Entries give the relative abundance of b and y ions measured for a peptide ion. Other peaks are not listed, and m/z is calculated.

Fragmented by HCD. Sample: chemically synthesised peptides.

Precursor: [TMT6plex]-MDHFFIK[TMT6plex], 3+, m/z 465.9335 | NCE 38
307.152 43 b3(2+)
361.211 6 b1
376.276 61 y1
380.686 10 b4(2+)
454.220 1 b5(2+)
476.238 100 b2
489.360 56 y2
613.297 67 b3
636.428 41 y3
760.365 4 b4
783.497 6 y4

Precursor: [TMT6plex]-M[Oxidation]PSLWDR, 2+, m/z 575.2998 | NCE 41
175.119 100 y1
290.146 6 y2
377.206 7 b1
387.201 2 y6(2+)
476.225 4 y3
561.290 3 b3
589.309 7 y4
674.374 3 b4
676.341 4 y5
773.394 37 y6

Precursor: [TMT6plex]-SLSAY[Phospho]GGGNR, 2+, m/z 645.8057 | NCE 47
175.119 100 y1
289.162 14 y2
317.202 90 b1
346.183 15 y3
352.132 4 y6(2+)
403.205 14 y4
430.286 46 b2
460.226 21 y5
517.318 70 b3
588.355 76 b4
703.256 4 y6
774.293 9 y7
831.385 10 b5
861.325 14 y8
888.407 6 b6
945.428 5 b7
974.409 5 y9
1002.450 4 b8

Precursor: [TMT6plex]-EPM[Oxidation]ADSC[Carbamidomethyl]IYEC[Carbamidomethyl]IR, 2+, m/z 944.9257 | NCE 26
175.119 11 y1
288.203 2 y2
359.213 100 b1
448.234 11 y3
456.266 2 b2
577.276 3 y4
603.301 3 b3
674.338 3 b4
740.340 4 y5
765.823 28 y12(2+)
789.365 22 b5
853.424 3 y6
876.397 1 b6
1013.454 3 y7
1036.428 2 b7
1100.486 31 y8
1149.512 4 b8
1215.513 2 y9
1286.550 4 y10
1312.575 2 b9
1441.618 3 b10
1530.639 15 y12

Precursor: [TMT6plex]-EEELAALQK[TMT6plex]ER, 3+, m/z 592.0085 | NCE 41
175.119 55 y1
331.213 13 y3(2+)
359.213 28 b1
488.255 41 b2
579.364 13 y8(2+)
617.298 100 b3
643.885 11 y9(2+)
708.406 15 y10(2+)
730.382 79 b4
789.478 14 y4
800.453 38 b10(2+)
801.419 100 b5
872.456 72 b6
902.562 18 y5
973.599 38 y6
985.540 18 b7
1044.636 29 y7
1113.599 16 b8

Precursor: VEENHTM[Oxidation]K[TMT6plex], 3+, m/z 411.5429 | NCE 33
229.118 34 b2
376.276 51 y1
381.212 59 y4(2+)
438.234 32 y5(2+)
502.755 41 y6(2+)
523.311 33 y2
567.277 100 y7(2+)
624.359 52 y3